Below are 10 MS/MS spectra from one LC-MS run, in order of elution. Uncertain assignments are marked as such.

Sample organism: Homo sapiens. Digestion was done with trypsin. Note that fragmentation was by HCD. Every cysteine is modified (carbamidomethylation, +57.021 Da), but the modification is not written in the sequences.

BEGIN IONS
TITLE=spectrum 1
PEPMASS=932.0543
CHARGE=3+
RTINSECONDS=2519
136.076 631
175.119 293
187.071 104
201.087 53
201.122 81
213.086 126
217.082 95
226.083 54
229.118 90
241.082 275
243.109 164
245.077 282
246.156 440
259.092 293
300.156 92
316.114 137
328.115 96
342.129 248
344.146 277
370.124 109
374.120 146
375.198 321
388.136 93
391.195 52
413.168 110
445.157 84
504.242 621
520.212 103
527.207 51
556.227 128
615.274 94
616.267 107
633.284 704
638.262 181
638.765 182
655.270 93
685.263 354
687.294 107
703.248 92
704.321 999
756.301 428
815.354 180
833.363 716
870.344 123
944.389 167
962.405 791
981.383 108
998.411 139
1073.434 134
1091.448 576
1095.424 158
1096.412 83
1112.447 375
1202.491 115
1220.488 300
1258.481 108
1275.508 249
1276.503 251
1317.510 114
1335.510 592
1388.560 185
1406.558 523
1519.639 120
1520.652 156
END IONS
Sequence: LDDPDEANQNYLADEEEEAEEEAR, probability 0.99
PTMs: none
Organism: Homo sapiens
Stretches of unproven order: L1-D2, P4-D5
Peak annotations: y6 = 704.32; y8 = 962.41; y7 = 833.36; y5 = 633.28; immonium Y = 136.08; y4 = 504.24; y11 = 1335.51; y9 = 1091.45; y12 = 1406.56; y2 = 246.16; b7 = 756.30; b10 = 1112.45; b6 = 685.26; y3 = 375.20; y10 = 1220.49; y1 = 175.12; int(EE) = 259.09; int(DE) = 245.08; b3 = 344.15; int(EE-18) = 241.08; b11 13C = 1276.50; b11 = 1275.51; int(PDE) = 342.13; y7-18 = 815.35; y8-18 = 944.39; int(NQ) = 243.11; b10-17 = 1095.42; y13 13C = 1520.65; int(DEE) = 374.12; b9 = 998.41; int(DEA) = 316.11; y9-18 = 1073.43; b5 = 556.23; int(DP) = 213.09; b8 = 870.34; y13 = 1519.64; y10-18 = 1202.49; y11-18 = 1317.51; int(PDEA) = 413.17; int(EEE-18) = 370.12; b11-17 = 1258.48; b9-17 = 981.38; y6-17 = 687.29; int(AD) = 187.07; int(NQNY) = 520.21; int(DDP) = 328.12; int(DE-28) = 217.08; y5-18 = 615.27; int(PDEANQ) = 655.27; int(EEE) = 388.14; int(LAD) = 300.16; b2 = 229.12; int(ADEE) = 445.16; a2 = 201.12; int(EA) = 201.09; int(NYL) = 391.20; int(PDEAN) = 527.21

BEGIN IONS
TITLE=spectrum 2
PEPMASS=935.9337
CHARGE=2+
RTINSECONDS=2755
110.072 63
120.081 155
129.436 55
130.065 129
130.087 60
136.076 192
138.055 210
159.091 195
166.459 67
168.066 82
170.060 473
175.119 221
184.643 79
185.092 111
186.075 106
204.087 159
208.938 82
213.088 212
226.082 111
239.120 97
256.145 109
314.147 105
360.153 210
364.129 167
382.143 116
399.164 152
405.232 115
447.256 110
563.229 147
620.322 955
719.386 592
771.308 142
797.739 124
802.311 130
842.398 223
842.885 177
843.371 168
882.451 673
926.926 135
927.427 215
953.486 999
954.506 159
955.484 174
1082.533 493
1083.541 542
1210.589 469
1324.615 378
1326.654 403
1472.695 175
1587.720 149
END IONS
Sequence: WPDFNQEAYVGGTMVR picked at isotope +1, probability 0.85; or WPDFN(deam)QEAYVGGTMVR, probability 0.05
PTMs: none
Organism: Homo sapiens
Stretches of unproven order: P2-D3, G11-T13, M14-V15
Peak annotations (first sequence): y9 = 953.49; y6 = 620.32; y8 = 882.45; y7 = 719.39; y10 13C = 1083.54; y10 = 1082.53; y11 = 1210.59; y12 = 1324.62; y15^2 = 842.40; y1 = 175.12; precursor-17^2 13C = 927.43; int(PD) = 213.09; int(PDF) = 360.15; immonium W = 159.09; immonium Y = 136.08; immonium F = 120.08; b3 = 399.16; b6-17 = 771.31; precursor-17^2 = 926.93; y3 = 405.23; int(PD-28) = 185.09; a2 = 256.15

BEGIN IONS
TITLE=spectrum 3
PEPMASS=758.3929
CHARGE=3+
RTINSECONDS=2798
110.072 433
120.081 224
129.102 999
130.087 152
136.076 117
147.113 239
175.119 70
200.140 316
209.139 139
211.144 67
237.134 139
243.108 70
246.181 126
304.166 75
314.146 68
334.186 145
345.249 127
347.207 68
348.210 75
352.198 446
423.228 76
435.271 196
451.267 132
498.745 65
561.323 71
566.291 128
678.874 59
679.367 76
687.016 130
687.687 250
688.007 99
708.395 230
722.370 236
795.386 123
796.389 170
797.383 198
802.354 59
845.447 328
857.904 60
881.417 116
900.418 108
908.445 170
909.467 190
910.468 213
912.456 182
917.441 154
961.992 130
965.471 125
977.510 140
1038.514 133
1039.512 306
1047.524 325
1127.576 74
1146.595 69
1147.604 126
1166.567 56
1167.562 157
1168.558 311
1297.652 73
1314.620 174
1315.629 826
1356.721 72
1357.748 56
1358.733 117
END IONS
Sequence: LTHVN(deam)YTSPLVAMHFTDVVK, probability 0.99
PTMs: deamidation on N5
Organism: Homo sapiens
Stretches of unproven order: L1-T2, Y6-S8, P9-L10, A12-M13, T16-D17
Peak annotations: y1-18 = 129.10; b3 = 352.20; immonium H = 110.07; y7 = 845.45; y9 = 1047.52; y1 = 147.11; y6 = 708.40; immonium F = 120.08; b8 = 917.44; y1-17 = 130.09; b3-18 = 334.19; b4 = 451.27; y18^3 = 687.02; b5 = 566.29; y3 = 345.25; y2 = 246.18; immonium Y = 136.08; b8-17 = 900.42; y7^2 = 423.23; b10 = 1127.58; y12 = 1356.72; y5 = 561.32; y10 = 1146.60; b9-18^2 = 498.75; y12^2 = 678.87

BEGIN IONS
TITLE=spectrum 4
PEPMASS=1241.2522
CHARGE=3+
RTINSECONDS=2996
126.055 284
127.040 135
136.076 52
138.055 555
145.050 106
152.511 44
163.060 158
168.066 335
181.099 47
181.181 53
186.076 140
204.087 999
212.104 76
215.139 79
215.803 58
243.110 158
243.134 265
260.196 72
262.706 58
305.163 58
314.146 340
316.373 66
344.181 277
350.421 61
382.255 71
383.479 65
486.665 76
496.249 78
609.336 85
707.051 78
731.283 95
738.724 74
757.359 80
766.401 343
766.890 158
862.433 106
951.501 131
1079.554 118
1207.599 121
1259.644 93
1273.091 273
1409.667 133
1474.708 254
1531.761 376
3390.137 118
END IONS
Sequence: LETMQTAESESAMESHSLLN(deam)PNLQQGEGVLSSFR, probability 0.85
PTMs: deamidation on N20
Organism: Homo sapiens
Stretches of unproven order: L1-E2, M4-E8, S9-N20, P21-L23, G26-V29, S31-R34
Peak annotations: y14 = 1531.76; y14^2 = 766.40; int(QQG) = 314.15; b3 = 344.18; b2 = 243.13; y26^2 = 1409.67; y9 = 951.50; y11 = 1207.60; y10 = 1079.55; y5 = 609.34; b7-18 = 757.36; a2 = 215.14; y4 = 496.25; y2-17 = 305.16

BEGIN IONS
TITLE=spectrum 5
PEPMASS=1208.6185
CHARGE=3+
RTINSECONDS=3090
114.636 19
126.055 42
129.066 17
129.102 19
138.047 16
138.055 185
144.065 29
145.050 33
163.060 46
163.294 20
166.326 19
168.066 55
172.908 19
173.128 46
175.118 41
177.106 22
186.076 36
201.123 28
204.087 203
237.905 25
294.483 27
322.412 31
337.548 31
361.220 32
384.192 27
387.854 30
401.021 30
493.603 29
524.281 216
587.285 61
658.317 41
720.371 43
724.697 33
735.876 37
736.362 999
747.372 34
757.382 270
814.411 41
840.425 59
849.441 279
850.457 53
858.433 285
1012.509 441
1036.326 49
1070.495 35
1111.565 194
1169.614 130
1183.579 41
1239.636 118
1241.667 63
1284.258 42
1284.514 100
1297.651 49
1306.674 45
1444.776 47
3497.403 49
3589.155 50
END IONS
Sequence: SDRIDAVTPTLGSSNNQLNSSLLQVYIPDYSVR picked at isotope +1, probability 0.70; or SDRIDAVTPTLGSSN(deam)NQLNSSLLQVYIPDYSVR, probability 0.05; or SDRIDAVTPTLGSSNN(deam)QLNSSLLQVYIPDYSVR, probability 0.05; or SDRIDAVTPTLGSSNNQLN(deam)SSLLQVYIPDYSVR, probability 0.05
Organism: Homo sapiens
Peak annotations (first sequence): y6 = 736.36; y8 = 1012.51; b8 = 858.43; y7 = 849.44; b7 = 757.38; y4 = 524.28; y9 = 1111.57; b11 = 1169.61; y10 = 1239.64; b5 = 587.29; b8-18 = 840.43; b25-17^2 = 1297.65; int(VT-28) = 173.13; b6 = 658.32; y1 = 175.12; y3 = 361.22; int(VT) = 201.12

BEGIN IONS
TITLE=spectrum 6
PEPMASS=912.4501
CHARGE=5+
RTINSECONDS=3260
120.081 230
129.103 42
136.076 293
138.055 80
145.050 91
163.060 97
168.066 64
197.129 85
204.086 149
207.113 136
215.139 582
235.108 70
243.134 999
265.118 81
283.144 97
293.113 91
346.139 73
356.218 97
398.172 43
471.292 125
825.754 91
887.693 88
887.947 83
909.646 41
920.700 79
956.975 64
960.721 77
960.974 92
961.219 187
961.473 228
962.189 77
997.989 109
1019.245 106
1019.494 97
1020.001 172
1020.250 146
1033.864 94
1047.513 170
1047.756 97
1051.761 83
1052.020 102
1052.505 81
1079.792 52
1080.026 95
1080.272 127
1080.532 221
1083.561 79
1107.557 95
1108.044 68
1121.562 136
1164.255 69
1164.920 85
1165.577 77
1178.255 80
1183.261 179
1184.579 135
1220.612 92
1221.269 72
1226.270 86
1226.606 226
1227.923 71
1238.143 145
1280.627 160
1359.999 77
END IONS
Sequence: IEIESFYEGEDFSETLTRAKFEELNMDLFRSTMKPVQK, probability 0.60
Peak annotations: b2 = 243.13; a2 = 215.14; immonium Y = 136.08; immonium F = 120.08; y31^3 13C = 1226.61; y30^3 = 1183.26; y32^3 = 1280.63; y4 = 471.29; b3 = 356.22; y26^3 = 1033.86; y31^3 = 1226.27; y29^3 = 1164.26; int(SFY) = 398.17; y1-18 = 129.10

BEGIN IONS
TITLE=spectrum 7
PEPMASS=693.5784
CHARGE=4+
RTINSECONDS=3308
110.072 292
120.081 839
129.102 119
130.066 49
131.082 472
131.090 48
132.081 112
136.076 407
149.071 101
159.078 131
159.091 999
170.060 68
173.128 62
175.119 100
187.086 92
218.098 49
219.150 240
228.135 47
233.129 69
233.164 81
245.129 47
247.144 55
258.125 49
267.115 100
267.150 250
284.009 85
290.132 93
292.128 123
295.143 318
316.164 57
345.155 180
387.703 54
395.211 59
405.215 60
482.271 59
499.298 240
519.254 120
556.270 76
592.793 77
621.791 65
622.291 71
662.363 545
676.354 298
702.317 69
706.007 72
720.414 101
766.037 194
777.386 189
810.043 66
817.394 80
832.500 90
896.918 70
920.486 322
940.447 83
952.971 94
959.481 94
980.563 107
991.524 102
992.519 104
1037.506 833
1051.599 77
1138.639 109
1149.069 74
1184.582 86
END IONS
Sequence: SAWMYQVLHEGFHFPYDYPNLR picked at isotope +1, probability 0.90
PTMs: none
Organism: Homo sapiens
Stretches of unproven order: S1-A2, M4-V7, L8-H13, P19-L21
Peak annotations: immonium W = 159.09; immonium F = 120.08; y8 = 1037.51; y5 = 662.36; a2 = 131.08; immonium Y = 136.08; immonium H = 110.07; y4 = 499.30; y6 = 777.39; b3 = 345.16; b2 = 159.08; int(YQ) = 292.13; y8^2 = 519.25; y1 = 175.12; y15^2 = 952.97; y9 = 1184.58; y7 = 940.45; y9^2 = 592.79; y4-17 = 482.27; int(AW) = 258.13; int(FP) = 245.13; int(QV) = 228.14

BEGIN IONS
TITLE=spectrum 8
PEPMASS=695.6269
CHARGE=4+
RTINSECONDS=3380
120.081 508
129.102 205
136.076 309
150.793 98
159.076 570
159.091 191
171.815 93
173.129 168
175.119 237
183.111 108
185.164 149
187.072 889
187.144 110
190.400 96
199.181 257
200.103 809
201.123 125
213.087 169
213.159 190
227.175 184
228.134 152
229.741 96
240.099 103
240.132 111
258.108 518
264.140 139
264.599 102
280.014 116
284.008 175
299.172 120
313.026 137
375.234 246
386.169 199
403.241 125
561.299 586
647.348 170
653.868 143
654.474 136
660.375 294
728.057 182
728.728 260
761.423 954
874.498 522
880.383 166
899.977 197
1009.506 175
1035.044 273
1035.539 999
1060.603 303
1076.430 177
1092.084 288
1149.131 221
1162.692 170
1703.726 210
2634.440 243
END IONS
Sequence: DAAQVILSAIDEHDKISVLTVADTVR, probability 0.90
PTMs: none
Organism: Homo sapiens
Stretches of unproven order: D1-A2, V5-I6, S8-I16, S17-V18, A22-D23, T24-V25
Peak annotations: y7 = 761.42; b2 = 187.07; int(AQ) = 200.10; y5 = 561.30; a2 = 159.08; y8 = 874.50; b3 = 258.11; y10 = 1060.60; y6 = 660.38; y19^2 = 1035.04; int(IL-28) = 199.18; y3 = 375.23; y1 = 175.12; b4 = 386.17; int(VI) = 213.16; int(IL) = 227.18; y20^3 = 728.06; int(LS-28) = 173.13; int(QV) = 228.13; int(VI-28) = 185.16; int(LS) = 201.12; int(AQV) = 299.17; int(LS-18) = 183.11; b3-18 = 240.10

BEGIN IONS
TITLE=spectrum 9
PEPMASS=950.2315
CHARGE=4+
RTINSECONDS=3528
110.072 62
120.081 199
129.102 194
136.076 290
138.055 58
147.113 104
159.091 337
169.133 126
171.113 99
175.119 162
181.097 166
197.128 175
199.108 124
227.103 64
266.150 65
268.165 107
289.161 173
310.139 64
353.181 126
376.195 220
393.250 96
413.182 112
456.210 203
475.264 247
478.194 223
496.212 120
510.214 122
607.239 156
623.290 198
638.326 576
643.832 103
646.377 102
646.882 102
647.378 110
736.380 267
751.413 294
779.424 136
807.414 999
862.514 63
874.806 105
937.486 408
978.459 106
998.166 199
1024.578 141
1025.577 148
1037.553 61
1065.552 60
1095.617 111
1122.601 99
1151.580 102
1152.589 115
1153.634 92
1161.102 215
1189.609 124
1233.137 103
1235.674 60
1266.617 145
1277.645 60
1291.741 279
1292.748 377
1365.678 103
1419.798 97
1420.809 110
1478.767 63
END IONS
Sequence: GHWELLAPPASSSSGPPGLAGHAAALVDDVWLYVSGGR, probability 0.90
PTMs: none
Organism: Homo sapiens
Stretches of unproven order: G1-E4, P8-S13, P16-A25, D29-V30
Peak annotations: b7 = 807.41; y6 = 638.33; y8 = 937.49; immonium W = 159.09; y7 = 751.41; immonium Y = 136.08; b6 = 736.38; y5 = 475.26; y4 = 376.20; y23^2 = 1161.10; b5 = 623.29; y3 = 289.16; y1 = 175.12; y11 = 1266.62; a7 = 779.42; int(PPAS) = 353.18; y24^2 = 1189.61; b4 = 510.21; y23-17^2 = 1152.59; int(PGL) = 268.17; y25^2 = 1233.14; y12 = 1365.68; y10 = 1151.58; int(GL) = 171.11; int(APP) = 266.15; y13 = 1478.77; immonium H = 110.07

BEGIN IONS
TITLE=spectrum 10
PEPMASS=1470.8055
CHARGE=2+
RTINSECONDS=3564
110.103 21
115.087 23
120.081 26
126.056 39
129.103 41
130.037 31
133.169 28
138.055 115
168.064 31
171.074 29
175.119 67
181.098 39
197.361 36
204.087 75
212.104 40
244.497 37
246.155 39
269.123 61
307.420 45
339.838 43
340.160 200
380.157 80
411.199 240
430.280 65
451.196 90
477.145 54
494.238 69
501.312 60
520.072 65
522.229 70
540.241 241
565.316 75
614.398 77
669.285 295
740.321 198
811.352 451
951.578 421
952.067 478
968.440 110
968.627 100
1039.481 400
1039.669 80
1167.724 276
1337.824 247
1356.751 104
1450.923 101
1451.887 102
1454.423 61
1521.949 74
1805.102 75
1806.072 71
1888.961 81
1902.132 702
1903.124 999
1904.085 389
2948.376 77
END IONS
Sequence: VEPGGGAAEEAAPPWALGLGAAGLLALAALAR, probability 0.90
PTMs: none
Organism: Homo sapiens
Stretches of unproven order: V1-E2, P3-A11, P14-W15, G18-L19, G20-A21, G23-A26, A29-L30
Peak annotations: y20 13C = 1903.12; y20 = 1902.13; y20^2 = 951.58; b12 = 1039.48; y13 = 1167.72; y15 = 1337.82; int(PGGGAA) = 411.20; int(PGGGA) = 340.16; b11 = 968.44; y30^2 = 1356.75; y16 = 1450.92; y10 = 968.63; y11 = 1039.67; y6 = 614.40; int(PPWAL) = 565.32; y19 = 1805.10; y17 = 1521.95; y1 = 175.12; y4 = 430.28; int(PGGG) = 269.12; y5 = 501.31; int(PGG) = 212.10; y2 = 246.16